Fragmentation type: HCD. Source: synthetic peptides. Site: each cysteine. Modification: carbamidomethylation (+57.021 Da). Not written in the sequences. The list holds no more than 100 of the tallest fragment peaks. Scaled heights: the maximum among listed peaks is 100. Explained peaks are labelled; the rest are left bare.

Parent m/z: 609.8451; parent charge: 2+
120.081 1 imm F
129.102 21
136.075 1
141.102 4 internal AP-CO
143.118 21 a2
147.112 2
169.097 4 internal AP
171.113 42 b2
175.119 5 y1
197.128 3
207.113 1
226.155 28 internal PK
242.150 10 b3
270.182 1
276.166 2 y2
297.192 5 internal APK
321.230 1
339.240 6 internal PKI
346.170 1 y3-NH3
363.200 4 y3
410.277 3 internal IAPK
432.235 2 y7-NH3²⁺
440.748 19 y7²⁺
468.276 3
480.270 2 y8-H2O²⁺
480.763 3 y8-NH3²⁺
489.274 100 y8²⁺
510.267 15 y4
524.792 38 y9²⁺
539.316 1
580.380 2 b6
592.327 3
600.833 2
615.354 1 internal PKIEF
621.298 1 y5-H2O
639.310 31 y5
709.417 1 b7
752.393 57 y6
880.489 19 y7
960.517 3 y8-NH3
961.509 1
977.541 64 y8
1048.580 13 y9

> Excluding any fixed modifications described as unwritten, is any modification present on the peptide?
No modification to report.

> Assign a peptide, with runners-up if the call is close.
GIAPKIEFSTR (0.99)

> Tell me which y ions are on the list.
y1, y2, y3, y4, y5, y6, y7, y8 and y9.

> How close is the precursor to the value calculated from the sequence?
A theoretical m/z of 609.8457 puts the error at -1.0 ppm.

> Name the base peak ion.
m/z 489.274 is assigned as y8²⁺, that is, the last 8 residues (PKIEFSTR), charge 2+.